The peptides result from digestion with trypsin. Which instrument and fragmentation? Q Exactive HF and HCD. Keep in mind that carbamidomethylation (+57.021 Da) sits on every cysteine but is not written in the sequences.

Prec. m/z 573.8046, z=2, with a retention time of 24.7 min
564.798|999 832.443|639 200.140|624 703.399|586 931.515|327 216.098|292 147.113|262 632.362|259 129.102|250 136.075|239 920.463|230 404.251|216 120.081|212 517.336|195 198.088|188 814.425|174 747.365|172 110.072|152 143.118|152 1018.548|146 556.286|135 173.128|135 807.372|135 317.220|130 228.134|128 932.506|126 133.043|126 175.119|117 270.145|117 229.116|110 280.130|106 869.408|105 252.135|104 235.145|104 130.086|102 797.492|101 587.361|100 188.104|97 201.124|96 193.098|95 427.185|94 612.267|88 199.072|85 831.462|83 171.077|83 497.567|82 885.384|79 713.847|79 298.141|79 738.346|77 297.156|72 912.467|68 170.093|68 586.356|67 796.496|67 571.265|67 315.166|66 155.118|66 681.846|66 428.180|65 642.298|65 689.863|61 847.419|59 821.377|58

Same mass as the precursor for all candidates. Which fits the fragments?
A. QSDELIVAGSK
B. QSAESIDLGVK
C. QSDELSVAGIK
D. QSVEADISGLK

The answer is QSVEADISGLK, option D.

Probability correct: 99%
Identified fragments:
y1-H2O	129.10
y1-NH3	130.09
y1	147.11
int IS-CO	173.13
a2	188.10
b2-H2O	198.09
b2-NH3	199.07
int IS	201.12
b2	216.10
b3-H2O	297.16
b3-NH3	298.14
b3	315.17
y3	317.22
y4	404.25
b4-NH3	427.19
y5	517.34
p-H2O++	564.80
b6-H2O	612.27
y6	632.36
y7	703.40
y8-H2O	814.43
y8	832.44
b9-H2O	869.41
y9	931.52
y10	1018.55